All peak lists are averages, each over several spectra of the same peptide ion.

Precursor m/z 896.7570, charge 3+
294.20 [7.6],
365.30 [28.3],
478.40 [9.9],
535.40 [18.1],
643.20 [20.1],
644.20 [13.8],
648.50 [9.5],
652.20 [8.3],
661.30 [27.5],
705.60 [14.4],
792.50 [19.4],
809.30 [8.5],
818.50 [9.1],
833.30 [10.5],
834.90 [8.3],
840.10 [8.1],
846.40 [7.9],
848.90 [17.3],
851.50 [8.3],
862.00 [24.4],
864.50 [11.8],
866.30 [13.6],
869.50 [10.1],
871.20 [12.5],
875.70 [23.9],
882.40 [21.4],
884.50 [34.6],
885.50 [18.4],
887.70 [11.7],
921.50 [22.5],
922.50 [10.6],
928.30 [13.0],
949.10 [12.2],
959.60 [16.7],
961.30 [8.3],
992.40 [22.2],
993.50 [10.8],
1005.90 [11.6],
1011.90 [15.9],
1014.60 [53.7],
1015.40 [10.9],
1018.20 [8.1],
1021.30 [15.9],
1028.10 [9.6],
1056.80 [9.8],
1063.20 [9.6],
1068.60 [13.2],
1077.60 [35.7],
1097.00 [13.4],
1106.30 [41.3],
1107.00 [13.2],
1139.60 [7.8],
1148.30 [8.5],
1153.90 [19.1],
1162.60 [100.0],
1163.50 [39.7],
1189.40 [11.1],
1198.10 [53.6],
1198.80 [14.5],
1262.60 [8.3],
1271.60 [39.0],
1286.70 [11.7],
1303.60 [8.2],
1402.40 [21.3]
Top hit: LETM(+15.99)AVGDGANDLVM(+15.99)M(+15.99)AESGLGIAFK
Reliability: 0.99
Modifications: oxidation on M4, oxidation on M15 and oxidation on M16 | Bond coverage: 16 of 25 | Protein match: Probable phosphoserine phosphatase (SPBC3H7.07c, O74382) | Position in protein: 233-258 | Taxon: Schizosaccharomyces pombe | Residues whose order the peaks leave open: L1-V6, G7-D8, G9-A10, N11-L13
Fragment ions: 294.20 = y2, 365.30 = y3, 478.40 = y4, 535.40 = y5, 648.50 = y6, 652.20 = b13²⁺, 661.30 = b6, 705.60 = y7, 792.50 = y8, 833.30 = b8, 840.10 = b16-H2O²⁺, 848.90 = b16²⁺, 864.50 = y16²⁺, 884.50 = b17²⁺, 921.50 = y9, 922.50 = y9 iso1, 928.30 = y18²⁺, 949.10 = b18²⁺, 961.30 = b10, 992.40 = y10 or b19²⁺, 1011.90 = b20-H2O²⁺, 1014.60 = y20²⁺, 1021.30 = b20²⁺, 1068.60 = b21-H2O²⁺, 1077.60 = b21²⁺, 1097.00 = b22-H2O²⁺, 1106.30 = b22²⁺, 1139.60 = y11, 1162.60 = b23²⁺, 1198.10 = b24²⁺, 1262.60 = b25-H2O²⁺, 1271.60 = b25²⁺, 1286.70 = y12, 1303.60 = b13

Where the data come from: The material is from Schizosaccharomyces pombe. Fragmentation type: CID. MS2 resolution: low (0.5 m/z tolerance).